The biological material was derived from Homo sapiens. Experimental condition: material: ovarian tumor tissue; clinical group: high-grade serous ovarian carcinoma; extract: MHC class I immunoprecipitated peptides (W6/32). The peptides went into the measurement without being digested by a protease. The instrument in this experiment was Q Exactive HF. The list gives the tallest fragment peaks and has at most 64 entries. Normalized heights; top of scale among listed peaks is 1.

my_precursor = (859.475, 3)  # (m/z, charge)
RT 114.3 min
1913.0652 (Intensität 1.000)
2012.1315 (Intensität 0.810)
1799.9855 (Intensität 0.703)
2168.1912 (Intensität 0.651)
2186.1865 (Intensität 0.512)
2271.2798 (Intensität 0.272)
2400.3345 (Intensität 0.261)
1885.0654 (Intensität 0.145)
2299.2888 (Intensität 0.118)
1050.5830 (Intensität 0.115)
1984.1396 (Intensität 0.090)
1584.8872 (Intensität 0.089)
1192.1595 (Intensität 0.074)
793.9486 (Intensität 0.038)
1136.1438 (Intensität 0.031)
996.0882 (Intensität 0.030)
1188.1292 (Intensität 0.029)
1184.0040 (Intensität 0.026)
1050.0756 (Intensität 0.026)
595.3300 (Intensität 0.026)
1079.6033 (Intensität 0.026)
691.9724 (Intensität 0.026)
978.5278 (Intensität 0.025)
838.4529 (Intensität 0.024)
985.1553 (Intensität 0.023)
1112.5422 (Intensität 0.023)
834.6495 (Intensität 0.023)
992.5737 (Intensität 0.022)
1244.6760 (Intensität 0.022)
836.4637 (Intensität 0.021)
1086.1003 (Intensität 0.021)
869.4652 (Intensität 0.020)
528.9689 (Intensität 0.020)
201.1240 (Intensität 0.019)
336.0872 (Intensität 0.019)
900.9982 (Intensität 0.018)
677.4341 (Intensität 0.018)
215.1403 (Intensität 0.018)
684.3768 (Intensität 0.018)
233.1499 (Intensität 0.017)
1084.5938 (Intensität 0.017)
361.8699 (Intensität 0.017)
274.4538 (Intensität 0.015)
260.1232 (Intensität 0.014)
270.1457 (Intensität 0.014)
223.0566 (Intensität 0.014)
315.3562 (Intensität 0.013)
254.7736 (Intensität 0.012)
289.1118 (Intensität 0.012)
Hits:
#1 IERPTYTNLNRLISQIVSSITAS (confidence 90%)
PTMs: none | Molecular formula: C112H190N32O37 | Intensity explained: 87% | Cleavages seen: 9 of 22 | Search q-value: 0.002 | Precursor neutral mass: 2575.403 Da
Annotated peaks: 1913.0652 is b16+ | 2012.1315 is b17+ | 1799.9855 is b15+ | 2168.1912 is b19-H2O+ | 2186.1865 is b19+ | 2271.2798 is a20+ | 2400.3345 is b21+ | 1885.0654 is a16+ | 2299.2888 is b20+ | 1984.1396 is a17+ | 1584.8872 is b13+ | 1192.1595 is b21-NH3++ | 1050.0756 is b18++ | 836.4637 is b14++ | 201.1240 is internal-IS | 215.1403 is a2+ | 1084.5938 is b19-H2O++ | 260.1232 is y3-H2O+